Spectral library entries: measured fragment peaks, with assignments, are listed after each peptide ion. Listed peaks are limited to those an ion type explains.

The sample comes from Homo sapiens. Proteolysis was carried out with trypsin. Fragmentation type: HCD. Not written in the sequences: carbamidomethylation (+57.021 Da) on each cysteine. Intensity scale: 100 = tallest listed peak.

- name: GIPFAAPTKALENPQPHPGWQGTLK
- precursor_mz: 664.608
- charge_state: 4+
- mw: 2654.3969
   ProductMz    rel. int.   assignment
--------------------------------------
     886.478          100          y8+
     217.134           86 PF-CO internal
    1120.592           66         y10+
     622.331           54  y23++++ M+1
     747.731           54       y21+++
     700.373           52       y19+++
     316.166           48 PFA internal
     245.129           47  PF internal
     796.755           42       y22+++
     622.081           41      y23++++
     673.355           39        y12++
     387.203           33 PFAA internal
     886.957           32        y16++
     226.119           28  PQ internal
     724.053           28       y20+++
     829.104           27       y23+++
     443.743           25         y8++
     851.441           23        y15++
    1050.058           23        y19++
     730.378           20        y13++
     560.799           19        y10++
     794.898           17        y14++
     327.203           16 PTK internal
     235.119           16  PH internal
     207.124           16 PH-CO internal
     951.009           10        y17++
     789.427           10          y7+
    1345.703            9         y12+
     634.340            9       y17+++
     219.113            8  FA internal
     260.197            8          y2+
    1023.537            8          y9+
$$$$
Confidence in the match: firm

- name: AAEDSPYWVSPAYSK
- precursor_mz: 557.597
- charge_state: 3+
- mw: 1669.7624
   ProductMz    rel. int.   assignment
--------------------------------------
     136.076          100   immonium Y
     159.092           96   immonium W
     652.332           75          y6+
     565.301           60          y5+
     129.103           40      y1-H2O+
     147.113           39          y1+
     751.401           39          y7+
     143.082           29          b2+
     115.087           25          a2+
     130.087           23      y1-NH3+
     283.154           22         y5++
     397.210           19          y3+
     169.098           17  PA internal
     937.484           16          y8+
     233.130           16 PY-CO internal
     234.146           16          y2+
     141.103           15 PA-CO internal
     102.056           14   immonium E
     256.130           14 SPA internal
     185.093           13  SP internal
     734.297           13          b7+
     419.192           13 SPAY internal
     447.202           12 PYW internal
     474.187           12          b5+
     261.124           11  PY internal
     468.249           10          y4+
$$$$
Confidence in the match: firm

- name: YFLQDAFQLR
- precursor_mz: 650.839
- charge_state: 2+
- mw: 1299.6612
   ProductMz    rel. int.   assignment
--------------------------------------
     120.081          100   immonium F
     136.076           68   immonium Y
     283.144           54          a2+
     311.139           25          b2+
     990.538           24          y8+
     749.391           23          y6+
     634.368           20          y5+
     877.452           19          y7+
     175.119           17          y1+
     860.433           12      y7-NH3+
     101.072            9   immonium Q
     233.165            9 FL-CO internal
     242.150            8  LQ internal
     563.331            5          y4+
     288.202            5          y2+
     261.158            4  FL internal
     244.093            4  QD internal
$$$$
Confidence in the match: firm